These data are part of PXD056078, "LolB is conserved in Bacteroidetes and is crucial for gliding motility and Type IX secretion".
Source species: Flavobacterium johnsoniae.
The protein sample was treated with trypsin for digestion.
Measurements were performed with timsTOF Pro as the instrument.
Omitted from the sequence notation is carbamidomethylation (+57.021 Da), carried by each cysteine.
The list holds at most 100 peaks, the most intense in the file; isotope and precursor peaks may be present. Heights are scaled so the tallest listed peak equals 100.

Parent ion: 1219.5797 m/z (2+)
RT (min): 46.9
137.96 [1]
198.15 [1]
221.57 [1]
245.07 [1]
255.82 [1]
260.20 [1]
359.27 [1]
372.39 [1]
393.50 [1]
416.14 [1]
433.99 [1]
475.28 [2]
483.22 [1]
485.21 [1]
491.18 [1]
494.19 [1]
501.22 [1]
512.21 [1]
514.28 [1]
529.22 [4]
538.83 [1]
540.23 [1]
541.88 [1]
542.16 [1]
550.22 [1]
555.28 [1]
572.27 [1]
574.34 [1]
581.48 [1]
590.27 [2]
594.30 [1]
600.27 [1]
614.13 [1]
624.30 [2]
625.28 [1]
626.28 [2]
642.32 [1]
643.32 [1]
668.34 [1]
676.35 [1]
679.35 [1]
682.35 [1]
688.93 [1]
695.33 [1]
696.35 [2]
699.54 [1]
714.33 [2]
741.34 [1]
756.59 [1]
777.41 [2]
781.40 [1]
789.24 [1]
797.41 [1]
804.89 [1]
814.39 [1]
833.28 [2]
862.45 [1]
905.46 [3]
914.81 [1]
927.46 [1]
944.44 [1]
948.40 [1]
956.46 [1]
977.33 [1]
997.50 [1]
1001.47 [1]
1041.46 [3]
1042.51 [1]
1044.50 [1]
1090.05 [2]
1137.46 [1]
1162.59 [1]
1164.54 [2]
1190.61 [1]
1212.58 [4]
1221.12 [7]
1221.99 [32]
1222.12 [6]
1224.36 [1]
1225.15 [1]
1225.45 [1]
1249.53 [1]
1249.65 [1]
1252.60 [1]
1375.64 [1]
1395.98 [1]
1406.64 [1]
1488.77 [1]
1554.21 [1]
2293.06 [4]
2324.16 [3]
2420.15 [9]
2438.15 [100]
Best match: DENGILATEVFSEQQTSDDVLK [highly likely, 90%]
Modifications: none; Elemental formula: C103H164N26O42; Calculated mass: 2437.1496 Da; Mass error: -2.0 ppm; Backbone bonds with an ion: 11 of 21; Precursor neutral mass: 2437.145 Da; Order not fixed by the main ion series: D1-E2, N3-G4, A7-T8, E9-V10, F11-Q14, S17-D19, L21-K22
Ions assigned:
ion	m/z
y(2)	260.20
y(3)	359.27
y(6)	676.35
y(7)	777.41
y(8)	905.46
b(2)	245.07
b(4)	416.14
b(5)	529.22
b(6)	642.32
b(8)	814.39
b(10)	1042.51
b(5)-NH3	512.21
b(6)-H2O	624.30
b(6)-NH3	625.28
b(7)-H2O	695.33
p	2438.15
b(6) 13C	643.32